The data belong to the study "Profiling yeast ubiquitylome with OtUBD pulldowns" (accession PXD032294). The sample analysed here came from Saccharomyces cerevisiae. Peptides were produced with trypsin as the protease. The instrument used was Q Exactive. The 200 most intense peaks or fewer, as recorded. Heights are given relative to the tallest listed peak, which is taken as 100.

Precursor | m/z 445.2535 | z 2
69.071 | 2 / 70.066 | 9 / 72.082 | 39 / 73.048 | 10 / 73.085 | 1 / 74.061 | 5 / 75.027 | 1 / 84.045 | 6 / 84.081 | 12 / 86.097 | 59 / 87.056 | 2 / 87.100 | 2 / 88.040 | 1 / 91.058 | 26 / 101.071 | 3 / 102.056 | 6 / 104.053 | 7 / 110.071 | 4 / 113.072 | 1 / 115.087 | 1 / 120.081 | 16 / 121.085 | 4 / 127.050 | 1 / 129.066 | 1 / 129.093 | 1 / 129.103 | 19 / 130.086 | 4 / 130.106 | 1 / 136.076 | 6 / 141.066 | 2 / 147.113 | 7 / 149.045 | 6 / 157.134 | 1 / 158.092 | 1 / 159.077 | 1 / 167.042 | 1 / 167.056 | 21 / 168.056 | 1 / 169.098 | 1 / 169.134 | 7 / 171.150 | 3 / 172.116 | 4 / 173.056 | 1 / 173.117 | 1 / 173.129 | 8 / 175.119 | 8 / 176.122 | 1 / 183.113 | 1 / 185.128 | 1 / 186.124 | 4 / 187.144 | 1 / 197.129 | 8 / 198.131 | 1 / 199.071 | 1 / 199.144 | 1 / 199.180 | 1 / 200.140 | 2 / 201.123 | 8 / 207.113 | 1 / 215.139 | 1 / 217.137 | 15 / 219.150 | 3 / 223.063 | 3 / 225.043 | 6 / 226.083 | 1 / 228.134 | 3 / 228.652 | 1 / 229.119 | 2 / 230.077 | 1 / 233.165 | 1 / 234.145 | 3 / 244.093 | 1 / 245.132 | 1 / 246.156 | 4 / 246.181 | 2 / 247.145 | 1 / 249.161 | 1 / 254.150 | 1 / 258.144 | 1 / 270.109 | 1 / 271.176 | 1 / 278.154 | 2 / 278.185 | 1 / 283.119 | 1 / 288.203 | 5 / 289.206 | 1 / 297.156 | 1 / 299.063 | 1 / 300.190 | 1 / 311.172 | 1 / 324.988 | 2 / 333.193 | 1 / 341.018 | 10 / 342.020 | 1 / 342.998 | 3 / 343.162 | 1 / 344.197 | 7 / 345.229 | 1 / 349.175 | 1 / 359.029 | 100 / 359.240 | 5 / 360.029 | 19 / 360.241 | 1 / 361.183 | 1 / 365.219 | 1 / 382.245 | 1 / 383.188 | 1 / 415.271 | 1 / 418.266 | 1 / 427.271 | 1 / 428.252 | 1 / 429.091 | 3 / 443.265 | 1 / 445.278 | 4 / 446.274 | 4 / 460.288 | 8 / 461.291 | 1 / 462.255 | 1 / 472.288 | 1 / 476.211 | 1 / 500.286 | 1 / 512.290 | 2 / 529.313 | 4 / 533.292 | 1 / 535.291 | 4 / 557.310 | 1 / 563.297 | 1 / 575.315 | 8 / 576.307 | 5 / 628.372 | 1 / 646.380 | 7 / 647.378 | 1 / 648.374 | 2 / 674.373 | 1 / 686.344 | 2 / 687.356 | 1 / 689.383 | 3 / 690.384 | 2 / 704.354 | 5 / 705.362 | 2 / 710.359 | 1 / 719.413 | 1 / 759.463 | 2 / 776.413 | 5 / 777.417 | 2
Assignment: ISLNLDSK
Probability correct: 80%
Other possibilities: LSISDQVK, 15%
More than one peptide fits the precursor and some of the fragments.
Labelled peaks under the best match: {"86.097": "immonium L/I", "129.103": "y1-H2O", "84.081": "immonium K-NH3", "201.123": "b2", "173.129": "a2", "147.113": "y1", "776.413": "y7", "130.086": "y1-NH3", "689.383": "y6", "234.145": "y2", "690.384": "y6 M+1", "87.056": "immonium N", "777.417": "y7 M+1", "87.100": "immonium L/I M+1", "349.175": "y3", "183.113": "b2-H2O", "462.255": "y4", "428.252": "b4", "130.106": "y1-H2O M+1", "88.040": "immonium D"}